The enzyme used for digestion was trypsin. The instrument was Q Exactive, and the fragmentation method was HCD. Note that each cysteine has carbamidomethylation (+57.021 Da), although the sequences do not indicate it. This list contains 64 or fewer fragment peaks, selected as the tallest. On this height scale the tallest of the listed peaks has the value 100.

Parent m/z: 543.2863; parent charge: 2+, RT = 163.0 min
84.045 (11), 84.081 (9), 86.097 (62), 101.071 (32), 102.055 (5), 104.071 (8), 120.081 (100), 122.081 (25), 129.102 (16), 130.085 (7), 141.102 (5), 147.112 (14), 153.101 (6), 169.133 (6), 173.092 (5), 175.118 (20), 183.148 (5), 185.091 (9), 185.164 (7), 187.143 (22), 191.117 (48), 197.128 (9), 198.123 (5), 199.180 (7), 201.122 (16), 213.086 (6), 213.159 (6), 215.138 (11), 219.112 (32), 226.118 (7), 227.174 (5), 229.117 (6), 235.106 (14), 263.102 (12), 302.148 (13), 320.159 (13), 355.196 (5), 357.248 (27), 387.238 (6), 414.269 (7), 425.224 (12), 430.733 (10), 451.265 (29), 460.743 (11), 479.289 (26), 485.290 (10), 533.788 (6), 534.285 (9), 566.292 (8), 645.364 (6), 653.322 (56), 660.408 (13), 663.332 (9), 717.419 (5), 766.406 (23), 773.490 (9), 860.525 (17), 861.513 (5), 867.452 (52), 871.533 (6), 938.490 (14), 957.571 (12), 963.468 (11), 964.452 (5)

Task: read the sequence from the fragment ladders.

The 2+ precursor ion, m/z 543.2863, has neutral mass 1084.558 Da.

From the C-terminus, the y series, with water plus one proton (19.018) as its origin:
y1 175.118: +156.100 = R
y3 451.265: +276.147 = a gap consistent with L/I + Y
y4 566.292: +115.027 = D
y5 653.322: +87.030 = S
y6 766.406: +113.084 = L/I
y7 867.452: +101.046 = T
y8 938.490: +71.038 = A
From: last y ion; to: whole peptide (MH+); difference: 147.08 = F

b series, read from the N-terminus, beginning at a proton (1.007):
b2 219.112: +218.105 = a gap consistent with A + F
b3 320.159: +101.047 = T

That gives FATLSD<gap 276.147>R; these steps do not settle the rest. L stands for leucine or isoleucine, which have the same mass.

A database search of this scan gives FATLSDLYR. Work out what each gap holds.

276.147 Da is LY, whose residues add up to 276.147.
The whole peptide comes to 1084.555 Da, against 1084.558 measured.

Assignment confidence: confident
What each peak is: 86.097 = imm. L/I; 120.081 = imm. F; 173.092 = internal AT; 175.118 = y1; 187.143 = internal TL-CO; 191.117 = a2; 197.128 = internal TL-H2O; 201.122 = internal LS; 215.138 = internal TL; 219.112 = b2; 229.117 = internal DL; 302.148 = b3-H2O; 320.159 = b3; 425.224 = y7-H2O^2+; 451.265 = y3; 460.743 = y8-H2O^2+; 566.292 = y4; 653.322 = y5; 766.406 = y6; 867.452 = y7; 938.490 = y8